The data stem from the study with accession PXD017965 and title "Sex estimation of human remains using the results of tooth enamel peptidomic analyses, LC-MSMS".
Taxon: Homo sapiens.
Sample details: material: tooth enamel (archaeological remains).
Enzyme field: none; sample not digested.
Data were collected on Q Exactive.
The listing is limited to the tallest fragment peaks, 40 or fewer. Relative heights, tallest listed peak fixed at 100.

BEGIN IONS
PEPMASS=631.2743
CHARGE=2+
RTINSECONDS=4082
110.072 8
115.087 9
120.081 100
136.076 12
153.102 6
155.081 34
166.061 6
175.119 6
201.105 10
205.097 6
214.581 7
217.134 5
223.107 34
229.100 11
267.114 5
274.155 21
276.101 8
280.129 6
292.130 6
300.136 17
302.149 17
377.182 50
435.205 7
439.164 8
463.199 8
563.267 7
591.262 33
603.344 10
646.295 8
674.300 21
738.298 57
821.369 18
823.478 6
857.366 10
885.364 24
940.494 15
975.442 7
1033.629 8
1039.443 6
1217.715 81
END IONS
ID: PMAYGAM(ox)FPGFG
Certainty: 0.99
Formula: C59H80N12O15S2
Precursor error: +2.6 ppm
Share of listed intensity explained: 72%
Bonds covered: 8 of 11
From protein: Ameloblastin (AMBN, Q9NP70)
Organism: Homo sapiens
Neutral mass: 1260.534 Da
Assigned peaks: F immonium 120.081, Y immonium 136.076, internal PG 155.081, a2 201.105, y2-H2O 205.097, y2 223.107, b2 229.100, internal GAM(ox) 276.101, y3 280.129, internal AYG 292.130, b3 300.136, internal FPG 302.149, y4 377.182, a4 435.205, internal YGAM(ox) 439.164, b4 463.199, a6 563.267, b6 591.262, b7-CH4SO 674.300, b7 738.298, b8-CH4SO 821.369, a8 857.366, b8 885.364, b10-CH4SO 975.442, b10 1039.443